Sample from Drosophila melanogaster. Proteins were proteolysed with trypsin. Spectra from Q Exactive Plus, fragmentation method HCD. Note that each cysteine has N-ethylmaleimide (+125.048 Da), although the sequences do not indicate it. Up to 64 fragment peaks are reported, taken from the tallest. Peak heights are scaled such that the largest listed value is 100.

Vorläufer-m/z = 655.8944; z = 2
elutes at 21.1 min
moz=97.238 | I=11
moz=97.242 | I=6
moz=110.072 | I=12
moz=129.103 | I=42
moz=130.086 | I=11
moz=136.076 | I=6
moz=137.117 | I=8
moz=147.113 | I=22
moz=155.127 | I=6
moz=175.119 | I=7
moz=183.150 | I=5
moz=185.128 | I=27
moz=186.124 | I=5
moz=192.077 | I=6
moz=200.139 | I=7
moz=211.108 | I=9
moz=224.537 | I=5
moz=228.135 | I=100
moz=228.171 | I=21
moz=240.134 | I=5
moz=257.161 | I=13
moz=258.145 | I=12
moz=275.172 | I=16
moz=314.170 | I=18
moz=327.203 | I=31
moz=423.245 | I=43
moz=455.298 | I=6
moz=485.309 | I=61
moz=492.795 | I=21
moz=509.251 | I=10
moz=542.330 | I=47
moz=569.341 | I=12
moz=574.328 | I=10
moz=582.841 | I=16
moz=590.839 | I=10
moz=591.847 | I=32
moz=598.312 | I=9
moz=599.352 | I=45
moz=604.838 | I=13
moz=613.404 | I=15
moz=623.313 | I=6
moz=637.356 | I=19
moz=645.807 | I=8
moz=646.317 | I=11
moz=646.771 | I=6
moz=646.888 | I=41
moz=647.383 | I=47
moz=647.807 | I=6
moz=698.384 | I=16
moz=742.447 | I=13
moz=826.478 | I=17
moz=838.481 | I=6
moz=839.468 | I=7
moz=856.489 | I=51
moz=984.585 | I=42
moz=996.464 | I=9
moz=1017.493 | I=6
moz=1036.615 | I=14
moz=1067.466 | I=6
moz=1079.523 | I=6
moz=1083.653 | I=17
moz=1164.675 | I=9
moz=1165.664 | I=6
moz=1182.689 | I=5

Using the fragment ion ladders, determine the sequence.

The precursor ion at m/z 655.8944 carries charge 2+, so its neutral mass is 1309.774 Da.

y series, read from the C-terminus, beginning at water plus a proton (19.018):
y1 147.113: +128.095 = K
y2 275.172: +128.059 = Q
y4 485.309: +210.137 = possibly L/I + P
y5 613.404: +128.095 = K
y6 742.447: +129.043 = E
y7 856.489: +114.042 = N
y8 984.585: +128.096 = K
y9 1083.653: +99.068 = V
Gap between the last y ion and the whole peptide (MH+): 227.13 = possibly A + R, or L/I + N, or Q + V

The b-ion series, read from the N-terminus, with a start of 1.007 (one proton):
b2 228.135: +227.128 = possibly A + R, or L/I + N, or Q + V
b3 327.203: +99.068 = V
b4 455.298: +128.095 = K
b5 569.341: +114.043 = N
b6 698.384: +129.043 = E
b7 826.478: +128.094 = K
b9 1036.615: +210.137 = possibly L/I + P
b10 1164.675: +128.060 = Q
Taking water and the last b ion from MH+ leaves 128.10 = K

Combined: (227.128 Da)VKNEK(210.137 Da)QK. These steps give only the mass of each gap.

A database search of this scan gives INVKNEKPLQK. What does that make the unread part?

227.128: IN, 227.127 by calculation
210.137: PL, 210.137 by calculation
The whole peptide comes to 1309.772 Da, against 1309.774 measured.

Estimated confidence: 0.99
Marked peaks: 147.113 (y1) | 275.172 (y2) | 485.309 (y4) | 613.404 (y5) | 742.447 (y6) | 856.489 (y7) | 984.585 (y8) | 492.795 (y8 2+) | 1083.653 (y9) | 542.330 (y9 2+) | 599.352 (y10 2+) | 228.135 (b2) | 327.203 (b3) | 455.298 (b4) | 569.341 (b5) | 698.384 (b6) | 826.478 (b7) | 1036.615 (b9) | 1164.675 (b10) | 582.841 (b10 2+) | 129.103 (y1-H2O) | 130.086 (y1-NH3) | 257.161 (y2-H2O) | 258.145 (y2-NH3) | 838.481 (y7-H2O) | 839.468 (y7-NH3) | 590.839 (y10-NH3 2+) | 211.108 (b2-NH3) | 574.328 (b10-NH3 2+) | 200.139 (a2) | 646.888 (p-H2O 2+) | 647.383 (p-NH3 2+) | 228.171 (int. VK)